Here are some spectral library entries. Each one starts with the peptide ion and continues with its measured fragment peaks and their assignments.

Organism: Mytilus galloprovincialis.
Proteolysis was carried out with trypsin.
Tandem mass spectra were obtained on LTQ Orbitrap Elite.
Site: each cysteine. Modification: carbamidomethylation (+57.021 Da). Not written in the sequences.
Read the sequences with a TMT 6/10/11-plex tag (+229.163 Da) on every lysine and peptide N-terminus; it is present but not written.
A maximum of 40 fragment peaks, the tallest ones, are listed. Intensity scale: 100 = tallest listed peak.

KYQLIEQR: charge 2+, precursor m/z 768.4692
116.071|5 158.093|7 [y1-NH3] 175.119|31 [y1] 230.170|49 [cleaved tag] 251.248|87
255.249|76 255.261|75 257.255|40 257.268|46 261.269|67
268.141|6 286.151|7 [y2-NH3] 292.129|6 303.178|41 [y2] 351.313|7
432.312|6 435.623|5 439.780|11 496.322|6 [b4++] 559.433|10 [a1]
587.430|9 [b1] 596.378|6 834.508|5 836.523|6 840.102|6
865.613|13 878.550|23 [b3] 949.509|15 [y7] 949.592|5 950.893|6
991.633|12 [b4] 1104.704|6 1224.723|7 1361.776|36 1364.778|6
1377.793|17 1378.806|53 1380.814|100 1410.943|6 1535.933|23 [precursor]
Confidence: confident, 99%

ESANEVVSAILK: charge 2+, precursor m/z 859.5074
173.149|6 188.159|8 230.170|90 [cleaved tag] 244.092|7 251.247|91
253.241|85 253.253|64 255.260|70 257.255|100 259.261|82
259.274|74 261.268|84 331.217|22 [a1] 343.162|5 [internal NEV] 359.212|31 [b1]
376.275|45 [y1] 402.162|6 [internal SANE] 418.249|8 [a2] 446.244|27 [b2] 489.287|16 [a3]
489.358|31 [y2] 517.281|15 [b3] 602.441|8 [y3] 603.329|8 [a4] 631.323|29 [b4]
673.478|14 [y4] 732.371|28 [a5] 760.366|89 [b5] 760.510|27 [y5] 831.435|11
958.502|29 [b7] 958.648|8 [y7] 1027.521|11 [b8-H2O] 1045.535|29 [b8] 1088.574|6 [a9]
1098.561|15 [b9-H2O] 1116.569|25 [b9] 1229.654|9 [b10] 1560.858|6 1718.003|12 [precursor]
Confidence: confident, 99%